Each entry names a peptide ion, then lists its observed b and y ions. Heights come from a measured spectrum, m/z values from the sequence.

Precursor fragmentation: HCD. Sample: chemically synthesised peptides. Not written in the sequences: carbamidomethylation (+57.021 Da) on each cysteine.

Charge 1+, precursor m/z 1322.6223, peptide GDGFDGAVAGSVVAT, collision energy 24
mz:492.173 ab:3 "b_5"; mz:604.330 ab:22 "y_7"; mz:620.231 ab:8 "b_7"; mz:703.398 ab:11 "y_8"; mz:719.299 ab:40 "b_8"; mz:790.337 ab:50 "b_9"
mz:831.457 ab:8 "y_10"; mz:847.358 ab:15 "b_10"; mz:934.390 ab:29 "b_11"; mz:1033.458 ab:65 "b_12"; mz:1132.527 ab:100 "b_13"; mz:1150.574 ab:4 "y_13"
mz:1203.564 ab:80 "b_14"

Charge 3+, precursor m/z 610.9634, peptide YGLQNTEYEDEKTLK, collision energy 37
mz:147.113 ab:59 "y_1"; mz:221.092 ab:91 "b_2"; mz:260.197 ab:24 "y_2"; mz:334.176 ab:25 "b_3"; mz:361.245 ab:51 "y_3"; mz:462.235 ab:8 "b_4"
mz:489.340 ab:45 "y_4"; mz:513.261 ab:14 "y_8 2+"; mz:576.278 ab:8 "b_5"; mz:618.382 ab:58 "y_5"; mz:628.306 ab:5 "y_10 2+"; mz:685.328 ab:7 "y_11 2+"
mz:733.409 ab:80 "y_6"; mz:806.368 ab:5 "b_7"; mz:862.452 ab:82 "y_7"; mz:1025.515 ab:100 "y_8"; mz:1154.558 ab:40 "y_9"; mz:1255.605 ab:28 "y_10"
mz:1369.648 ab:26 "y_11"

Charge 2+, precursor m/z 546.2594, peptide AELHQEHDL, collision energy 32
mz:201.087 ab:84 "b_2"; mz:247.129 ab:27 "y_2"; mz:384.188 ab:34 "y_3"; mz:389.678 ab:100 "y_6 2+"; mz:423.199 ab:26 "b_7 2+"; mz:446.220 ab:48 "y_7 2+"
mz:451.230 ab:16 "b_4"; mz:480.712 ab:97 "b_8 2+"; mz:510.741 ab:16 "y_8 2+"; mz:579.289 ab:20 "b_5"; mz:641.289 ab:37 "y_5"; mz:708.331 ab:38 "b_6"
mz:778.348 ab:96 "y_6"; mz:845.390 ab:11 "b_7"; mz:891.432 ab:42 "y_7"

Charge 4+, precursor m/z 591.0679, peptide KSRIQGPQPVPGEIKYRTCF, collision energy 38
mz:166.086 ab:6 "y_1"; mz:243.163 ab:2 "b_4 2+"; mz:299.175 ab:2 "b_8 3+"; mz:326.117 ab:3 "y_2"; mz:335.703 ab:5 "b_6 2+"; mz:372.235 ab:4 "b_3"
mz:384.230 ab:25 "b_7 2+"; mz:437.716 ab:7 "y_6 2+"; mz:448.259 ab:39 "b_8 2+"; mz:494.258 ab:7 "y_7 2+"; mz:496.785 ab:10 "b_9 2+"; mz:546.320 ab:9 "b_10 2+"
mz:558.779 ab:2 "y_8 2+"; mz:583.266 ab:9 "y_4"; mz:587.290 ab:8 "y_9 2+"; mz:613.378 ab:9 "b_5"; mz:623.357 ab:2 "b_12 2+"; mz:635.816 ab:100 "y_10 2+"
mz:670.399 ab:14 "b_6"; mz:679.385 ab:1 "b_18 3+"; mz:685.350 ab:5 "y_11 2+"; mz:687.878 ab:3 "b_13 2+"; mz:733.877 ab:6 "y_12 2+"; mz:746.329 ab:45 "y_5"
mz:874.424 ab:36 "y_6"; mz:895.511 ab:12 "b_8"; mz:987.508 ab:14 "y_7"; mz:1091.632 ab:4 "b_10"; mz:1116.551 ab:3 "y_8"; mz:1173.572 ab:9 "y_9"
mz:1270.625 ab:27 "y_10"

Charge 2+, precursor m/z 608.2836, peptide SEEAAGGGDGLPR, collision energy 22
mz:175.119 ab:2 "y_1"; mz:217.082 ab:34 "b_2"; mz:272.172 ab:34 "y_2"; mz:346.124 ab:28 "b_3"; mz:385.256 ab:2 "y_3"; mz:400.206 ab:3 "y_9 2+"
mz:417.162 ab:31 "b_4"; mz:435.725 ab:2 "y_10 2+"; mz:442.277 ab:8 "y_4"; mz:488.199 ab:37 "b_5"; mz:500.246 ab:25 "y_11 2+"; mz:545.220 ab:9 "b_6"
mz:557.304 ab:5 "y_5"; mz:564.768 ab:1 "y_12 2+"; mz:602.242 ab:6 "b_7"; mz:614.326 ab:11 "y_6"; mz:659.263 ab:2 "b_8"; mz:671.347 ab:25 "y_7"
mz:728.369 ab:100 "y_8"; mz:774.290 ab:3 "b_9"; mz:799.406 ab:50 "y_9"; mz:831.312 ab:1 "b_10"; mz:870.443 ab:27 "y_10"; mz:944.396 ab:12 "b_11"
mz:999.485 ab:15 "y_11"